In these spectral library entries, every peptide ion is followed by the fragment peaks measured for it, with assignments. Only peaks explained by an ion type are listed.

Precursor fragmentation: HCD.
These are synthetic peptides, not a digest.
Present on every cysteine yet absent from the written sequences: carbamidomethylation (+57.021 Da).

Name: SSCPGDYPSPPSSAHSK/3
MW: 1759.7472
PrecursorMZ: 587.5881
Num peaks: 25
133.042 6 imm(C(cam))
175.070 3 b(2)
317.090 13 b(3)-H2O
335.100 4 b(3)
396.703 3 y(8)-H2O 2+
405.707 46 y(8) 2+
476.226 2 y(14) 3+
497.749 7 y(10) 2+
529.566 5 y(15) 3+
579.287 7 y(11) 2+
581.583 7 precursor-H2O 3+
617.251 3 int PGDYPS
656.300 2 y(13)-H2O 2+
665.306 3 y(13) 2+
704.823 9 y(14)-H2O 2+
713.359 12 y(7)
713.831 100 y(14) 2+
767.262 3 b(7)
785.339 3 y(15)-NH3 2+
793.846 3 y(15) 2+
810.403 12 y(8)
897.430 3 y(9)
933.338 3 b(9)-H2O
951.347 6 b(9)
994.494 4 y(10)
Assignment confidence: high